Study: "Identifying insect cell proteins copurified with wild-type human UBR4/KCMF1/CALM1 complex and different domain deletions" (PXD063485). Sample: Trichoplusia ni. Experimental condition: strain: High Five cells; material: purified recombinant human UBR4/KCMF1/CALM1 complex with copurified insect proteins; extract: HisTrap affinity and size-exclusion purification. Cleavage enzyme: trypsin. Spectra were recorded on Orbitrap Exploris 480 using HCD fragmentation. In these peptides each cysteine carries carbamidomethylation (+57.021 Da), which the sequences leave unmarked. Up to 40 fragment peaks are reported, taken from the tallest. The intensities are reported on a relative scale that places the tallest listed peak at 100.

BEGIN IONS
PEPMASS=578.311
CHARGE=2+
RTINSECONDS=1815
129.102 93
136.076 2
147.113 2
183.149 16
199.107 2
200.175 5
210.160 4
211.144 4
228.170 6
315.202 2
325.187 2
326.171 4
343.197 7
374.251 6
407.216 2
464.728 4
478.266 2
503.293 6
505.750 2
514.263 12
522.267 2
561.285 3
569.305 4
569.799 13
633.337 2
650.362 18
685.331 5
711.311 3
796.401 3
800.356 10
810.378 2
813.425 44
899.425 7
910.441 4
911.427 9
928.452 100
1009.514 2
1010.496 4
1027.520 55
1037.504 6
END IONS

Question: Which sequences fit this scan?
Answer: KVDYFERAK
Estimated confidence: 0.99

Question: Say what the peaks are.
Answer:
147.113 → y1
374.251 → y3
503.293 → y4
650.362 → y5
813.425 → y6
407.216 → y6²⁺
928.452 → y7
464.728 → y7²⁺
1027.520 → y8
514.263 → y8²⁺
228.170 → b2
343.197 → b3
1009.514 → b8
129.102 → y1-H2O
633.337 → y5-NH3
796.401 → y6-NH3
910.441 → y7-H2O
911.427 → y7-NH3
1010.496 → y8-NH3
505.750 → y8-NH3²⁺
210.160 → b2-H2O
211.144 → b2-NH3
325.187 → b3-H2O
326.171 → b3-NH3
200.175 → a2
315.202 → a3
569.305 → p-H2O²⁺
569.799 → p-NH3²⁺
136.076 → imm. Y

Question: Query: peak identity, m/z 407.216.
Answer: Ion: y6²⁺. m/z: 407.216. Corresponds to the last 6 residues (YFERAK), charge 2+.

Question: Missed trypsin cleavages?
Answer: 2 in total, after K1 and R7.

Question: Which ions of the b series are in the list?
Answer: b2, b3 and b8.